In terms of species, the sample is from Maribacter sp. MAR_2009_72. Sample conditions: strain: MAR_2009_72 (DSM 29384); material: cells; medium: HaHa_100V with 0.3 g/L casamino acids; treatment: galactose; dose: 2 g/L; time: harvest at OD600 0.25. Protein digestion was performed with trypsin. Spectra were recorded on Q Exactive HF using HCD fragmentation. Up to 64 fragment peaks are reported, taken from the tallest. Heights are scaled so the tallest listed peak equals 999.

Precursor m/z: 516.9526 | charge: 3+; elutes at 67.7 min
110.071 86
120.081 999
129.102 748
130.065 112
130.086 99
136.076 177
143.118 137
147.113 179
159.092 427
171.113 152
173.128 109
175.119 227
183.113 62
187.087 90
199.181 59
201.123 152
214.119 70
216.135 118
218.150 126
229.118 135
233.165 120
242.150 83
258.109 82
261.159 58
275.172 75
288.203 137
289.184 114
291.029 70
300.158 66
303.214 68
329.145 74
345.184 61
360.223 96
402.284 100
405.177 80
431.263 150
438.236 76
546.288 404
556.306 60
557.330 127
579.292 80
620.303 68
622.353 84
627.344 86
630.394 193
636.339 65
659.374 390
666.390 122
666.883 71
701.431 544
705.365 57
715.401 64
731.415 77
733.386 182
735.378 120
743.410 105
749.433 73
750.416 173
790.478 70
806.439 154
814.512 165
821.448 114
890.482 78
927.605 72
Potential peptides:
* TKDLVWFLDAAAAK (confidence 99%)
Modifications: none | Elemental formula: C73H113N17O20 | Calculated mass: 1547.8348 Da | Backbone bonds with an ion: 9 of 13 | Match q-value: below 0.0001 | Stretches of unproven order: T1-V5
What each peak is: 120.081 is Imm-F, 129.102 is y1-H2O, 130.086 is y1-NH3, 147.113 is y1, 159.092 is Imm-W, 201.123 is y2-NH3, 214.119 is AAA internal, 216.135 is y5^2, 218.150 is y2, 258.109 is DAA internal, 289.184 is y3, 300.158 is LDA internal, 329.145 is DAAA internal, 360.223 is y4, 431.263 is y5, 546.288 is y6, 557.330 is b5, 659.374 is y7, 715.401 is y13-H2O^2, 743.410 is b6, 806.439 is y8, 890.482 is b7